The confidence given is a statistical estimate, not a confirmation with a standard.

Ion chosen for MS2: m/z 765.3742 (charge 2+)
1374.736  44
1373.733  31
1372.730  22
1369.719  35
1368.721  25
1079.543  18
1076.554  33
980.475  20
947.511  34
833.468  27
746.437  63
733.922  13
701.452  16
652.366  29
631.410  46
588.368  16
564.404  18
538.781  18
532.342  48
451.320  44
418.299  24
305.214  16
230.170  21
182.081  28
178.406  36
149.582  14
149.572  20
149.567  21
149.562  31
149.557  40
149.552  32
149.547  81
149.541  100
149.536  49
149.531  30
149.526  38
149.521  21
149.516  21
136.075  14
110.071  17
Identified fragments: [(182.081, "y1 +Y"), (418.299, "b1 +(+304.21)-L"), (532.342, "b2 +N"), (631.410, "b3 +V"), (746.437, "b4 +D"), (833.468, "b5 +S"), (947.511, "b6 +N"), (1076.554, "b7 +E"), (136.075, "Y immonium"), (305.214, "intact tag")]
Plausible peptides:
1. (+304.21)-LNVDSNEQGSY [99%]
Calculated mass: 1528.7330 Da
Precursor error: +0.5 ppm
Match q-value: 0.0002
Organism: Homo sapiens
Measured neutral mass: 1528.734 Da
Cleavage: one end was not made by the enzyme
Order taken from the database: Q8-S10

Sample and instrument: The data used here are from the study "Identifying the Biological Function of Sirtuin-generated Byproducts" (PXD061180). The sample is from Homo sapiens. Sample details: strain: HCT116; material: cell lysate; extract: soluble fraction after 48-58 °C heat gradient; multiplexed treatments: water control, O-acetyl-ADP-ribose, ADP-ribose, nicotinamide, NAD, AMP (1 mM each). Cleavage enzyme: trypsin. MS2 spectra: HCD, acquired on Orbitrap Fusion Lumos.